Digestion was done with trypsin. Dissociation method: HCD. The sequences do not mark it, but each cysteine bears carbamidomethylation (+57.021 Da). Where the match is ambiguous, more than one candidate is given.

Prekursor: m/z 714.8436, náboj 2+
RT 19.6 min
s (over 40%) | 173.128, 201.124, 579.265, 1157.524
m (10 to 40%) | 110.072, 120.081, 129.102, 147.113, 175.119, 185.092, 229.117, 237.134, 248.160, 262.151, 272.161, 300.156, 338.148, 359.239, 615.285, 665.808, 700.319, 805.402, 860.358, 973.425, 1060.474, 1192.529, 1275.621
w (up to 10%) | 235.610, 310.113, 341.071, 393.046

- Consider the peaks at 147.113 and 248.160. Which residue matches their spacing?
  Gap of 101.047 observed, consistent with residue mass 101.048 for threonine (T).

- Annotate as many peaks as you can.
  147.113 = y1, 248.160 = y2, 700.319 = y6, 860.358 = y7, 1060.474 = y9, 1157.524 = y10, 579.265 = y10(2+), 201.124 = b2, 272.161 = b3, 129.102 = y1-H2O, 173.128 = a2, 185.092 = int(PS), 110.072 = imm H

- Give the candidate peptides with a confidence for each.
  SLAPSICGHEETK
Confidence in the match: very high

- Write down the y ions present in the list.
  y1, y2, y6, y7, y9 and y10.

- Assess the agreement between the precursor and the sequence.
  We calculate m/z 714.8430, so the error is +0.8 ppm.

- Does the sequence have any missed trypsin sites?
  None were missed.